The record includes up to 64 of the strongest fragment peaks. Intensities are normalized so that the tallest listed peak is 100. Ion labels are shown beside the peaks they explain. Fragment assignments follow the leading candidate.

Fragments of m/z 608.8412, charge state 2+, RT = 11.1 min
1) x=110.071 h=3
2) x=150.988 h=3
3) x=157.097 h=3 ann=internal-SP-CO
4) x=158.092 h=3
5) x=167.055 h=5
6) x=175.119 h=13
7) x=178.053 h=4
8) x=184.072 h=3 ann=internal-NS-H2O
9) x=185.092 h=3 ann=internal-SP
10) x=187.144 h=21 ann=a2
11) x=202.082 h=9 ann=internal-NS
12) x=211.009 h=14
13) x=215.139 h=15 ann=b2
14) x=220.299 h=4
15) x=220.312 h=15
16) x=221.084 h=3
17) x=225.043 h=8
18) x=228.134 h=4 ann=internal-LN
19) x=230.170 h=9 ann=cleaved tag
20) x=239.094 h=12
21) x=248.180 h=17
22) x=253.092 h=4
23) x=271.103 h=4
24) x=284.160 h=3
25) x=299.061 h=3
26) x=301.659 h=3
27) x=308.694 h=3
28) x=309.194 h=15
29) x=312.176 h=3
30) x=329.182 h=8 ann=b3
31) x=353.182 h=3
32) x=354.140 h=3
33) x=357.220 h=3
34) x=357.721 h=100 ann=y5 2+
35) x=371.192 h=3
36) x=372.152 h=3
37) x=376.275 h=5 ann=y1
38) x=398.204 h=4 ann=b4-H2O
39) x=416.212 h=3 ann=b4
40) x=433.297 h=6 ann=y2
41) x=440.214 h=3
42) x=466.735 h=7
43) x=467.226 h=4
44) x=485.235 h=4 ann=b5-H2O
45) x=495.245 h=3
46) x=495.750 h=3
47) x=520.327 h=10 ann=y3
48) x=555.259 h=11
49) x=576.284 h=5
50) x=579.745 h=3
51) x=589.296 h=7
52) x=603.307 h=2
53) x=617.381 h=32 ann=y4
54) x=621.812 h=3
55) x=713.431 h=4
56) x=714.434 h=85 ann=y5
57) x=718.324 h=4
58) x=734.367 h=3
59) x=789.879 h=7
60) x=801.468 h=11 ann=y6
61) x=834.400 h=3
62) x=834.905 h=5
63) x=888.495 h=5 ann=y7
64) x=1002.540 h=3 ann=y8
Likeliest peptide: TLNSSPPSGK(+229.16) (confidence 99%)
PTMs: a TMT 6/10/11-plex tag on K10
Share of listed intensity explained: 60%
Backbone bonds with an ion: 8 of 9
Organism: Oceanidesulfovibrio marinus
Observed mass: 1215.668 Da

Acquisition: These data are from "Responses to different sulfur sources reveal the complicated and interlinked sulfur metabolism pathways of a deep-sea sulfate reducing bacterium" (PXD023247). The sample was obtained from Oceanidesulfovibrio marinus. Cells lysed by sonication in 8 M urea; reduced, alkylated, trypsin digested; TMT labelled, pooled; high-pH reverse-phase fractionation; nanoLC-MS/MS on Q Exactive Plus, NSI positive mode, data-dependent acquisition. Recorded for this sample: run type: fraction series; strain: CS1; material: cells. Protease for the digest: trypsin. Data were collected with HCD fragmentation on Q Exactive Plus.